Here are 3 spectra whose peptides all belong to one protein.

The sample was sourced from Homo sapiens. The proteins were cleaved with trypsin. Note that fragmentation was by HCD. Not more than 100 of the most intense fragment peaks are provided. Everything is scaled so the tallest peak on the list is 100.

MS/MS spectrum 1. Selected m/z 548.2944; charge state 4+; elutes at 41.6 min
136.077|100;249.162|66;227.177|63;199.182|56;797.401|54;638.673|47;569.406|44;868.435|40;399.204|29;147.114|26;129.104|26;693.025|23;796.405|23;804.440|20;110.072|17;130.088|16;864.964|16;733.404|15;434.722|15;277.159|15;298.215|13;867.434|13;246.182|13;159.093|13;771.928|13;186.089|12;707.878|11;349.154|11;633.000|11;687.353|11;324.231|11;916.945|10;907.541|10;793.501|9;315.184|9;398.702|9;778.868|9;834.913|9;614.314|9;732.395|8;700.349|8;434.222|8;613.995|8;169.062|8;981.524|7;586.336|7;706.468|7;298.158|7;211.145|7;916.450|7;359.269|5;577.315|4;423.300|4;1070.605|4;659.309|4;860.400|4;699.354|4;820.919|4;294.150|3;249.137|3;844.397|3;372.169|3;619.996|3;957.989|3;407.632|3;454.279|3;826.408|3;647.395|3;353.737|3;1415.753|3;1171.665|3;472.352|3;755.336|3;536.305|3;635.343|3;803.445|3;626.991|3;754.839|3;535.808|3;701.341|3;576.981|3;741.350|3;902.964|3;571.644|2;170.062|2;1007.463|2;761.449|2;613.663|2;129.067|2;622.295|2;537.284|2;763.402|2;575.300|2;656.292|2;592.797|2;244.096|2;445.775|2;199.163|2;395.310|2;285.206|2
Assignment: LYGQWKNETYNSHPLLVK, secure, 99%
Fragment assignments: 136.077 -> immonium Y; 249.162 -> a2+; 227.177 -> internal-LL; 199.182 -> internal-LL-CO; 638.673 -> y16+++; 569.406 -> y5+; 147.114 -> y1+; 129.104 -> y1-H2O+; 693.025 -> y17+++; 110.072 -> immonium H; 130.088 -> y1-NH3+; 864.964 -> y14++; 277.159 -> b2+; 246.182 -> y2+; 159.093 -> immonium W; 771.928 -> y13++; 186.089 -> internal-GQ; 707.878 -> y12++; 349.154 -> internal-YGQ; 324.231 -> internal-PLL; 916.945 -> b15++ isotope; 907.541 -> y8+; 793.501 -> y7+; 315.184 -> internal-WK; 586.336 -> y10++; 706.468 -> y6+; 211.145 -> internal-PL; 916.450 -> b15++; 359.269 -> y3+; 577.315 -> y14+++ isotope; 423.300 -> internal-PLLV; 1070.605 -> y9+; 699.354 -> y12-NH3++; 372.169 -> internal-GQW; 454.279 -> y8++; 353.737 -> y6++; 1171.665 -> y10+; 472.352 -> y4+; 535.808 -> y9++; 576.981 -> y14+++; 763.402 -> y13-NH3++; 244.096 -> internal-NE; 285.206 -> y5++

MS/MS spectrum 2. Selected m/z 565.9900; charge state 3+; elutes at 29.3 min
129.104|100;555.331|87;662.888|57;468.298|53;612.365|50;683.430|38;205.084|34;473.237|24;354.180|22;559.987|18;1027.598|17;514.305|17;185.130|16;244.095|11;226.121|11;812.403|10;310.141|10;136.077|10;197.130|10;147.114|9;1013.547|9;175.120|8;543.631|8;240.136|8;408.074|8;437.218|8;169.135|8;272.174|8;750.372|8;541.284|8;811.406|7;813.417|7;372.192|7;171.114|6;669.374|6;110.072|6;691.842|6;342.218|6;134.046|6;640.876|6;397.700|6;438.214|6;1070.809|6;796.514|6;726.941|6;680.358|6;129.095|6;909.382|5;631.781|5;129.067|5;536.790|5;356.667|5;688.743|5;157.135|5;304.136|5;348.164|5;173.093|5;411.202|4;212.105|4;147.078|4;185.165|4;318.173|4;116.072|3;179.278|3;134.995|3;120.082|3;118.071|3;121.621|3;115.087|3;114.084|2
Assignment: GGEKTPVSGSLKSPVPR, secure, 99%
Fragment assignments: 555.331 -> y5+; 662.888 -> y13++; 468.298 -> y4+; 612.365 -> y12++; 683.430 -> y6+; 473.237 -> b5+; 354.180 -> b4-H2O+; 559.987 -> precursor-H2O+++; 1027.598 -> y10+; 514.305 -> y10++; 244.095 -> b3+; 197.130 -> internal-PV; 1013.547 -> b11+; 175.120 -> y1+; 169.135 -> internal-PV-CO; 272.174 -> y2+; 813.417 -> b9+; 372.192 -> b4+; 342.218 -> y6++; 796.514 -> y7+; 726.941 -> y14++

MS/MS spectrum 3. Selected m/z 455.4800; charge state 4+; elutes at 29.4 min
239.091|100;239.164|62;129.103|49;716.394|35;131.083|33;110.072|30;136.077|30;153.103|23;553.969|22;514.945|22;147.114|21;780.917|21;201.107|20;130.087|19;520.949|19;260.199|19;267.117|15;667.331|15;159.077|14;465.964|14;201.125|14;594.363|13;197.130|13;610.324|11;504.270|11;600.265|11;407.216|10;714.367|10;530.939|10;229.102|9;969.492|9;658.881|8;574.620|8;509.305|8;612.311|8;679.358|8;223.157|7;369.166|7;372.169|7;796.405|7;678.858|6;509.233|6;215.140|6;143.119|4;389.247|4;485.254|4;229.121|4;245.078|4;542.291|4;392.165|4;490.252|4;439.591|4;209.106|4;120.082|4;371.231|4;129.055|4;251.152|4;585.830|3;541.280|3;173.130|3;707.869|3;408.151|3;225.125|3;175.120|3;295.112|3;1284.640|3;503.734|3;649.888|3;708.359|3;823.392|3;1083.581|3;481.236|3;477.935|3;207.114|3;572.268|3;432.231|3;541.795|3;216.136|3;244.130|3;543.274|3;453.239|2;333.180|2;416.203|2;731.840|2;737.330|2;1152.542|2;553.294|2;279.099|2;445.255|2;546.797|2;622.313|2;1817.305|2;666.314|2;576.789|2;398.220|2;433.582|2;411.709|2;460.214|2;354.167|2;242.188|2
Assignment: PMYAHHISSKYDELK, secure, 99%
Fragment assignments: 129.103 -> y1-H2O+; 110.072 -> immonium H; 136.077 -> immonium Y; 147.114 -> y1+; 201.107 -> a2+; 130.087 -> y1-NH3+; 260.199 -> y2+; 667.331 -> y5+; 610.324 -> y10++; 504.270 -> y4+; 600.265 -> b5+; 407.216 -> y10+++; 714.367 -> y12++; 530.939 -> y13+++; 229.102 -> b2+; 969.492 -> y8+; 574.620 -> y14+++; 679.358 -> y11++ isotope; 369.166 -> b6++; 372.169 -> internal-YAH; 678.858 -> y11++; 509.233 -> internal-YAHH; 389.247 -> y3+; 485.254 -> y8++; 392.165 -> b3+; 371.231 -> y3-H2O+; 503.734 -> b9-H2O++; 572.268 -> a5+; 541.795 -> y9++; 244.130 -> y4-NH3++; 737.330 -> b6+; 576.789 -> b10++; 398.220 -> y6++; 460.214 -> b8-H2O++; 242.188 -> y2-H2O+

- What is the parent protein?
  THO complex subunit 2 (THOC2, Q8NI27).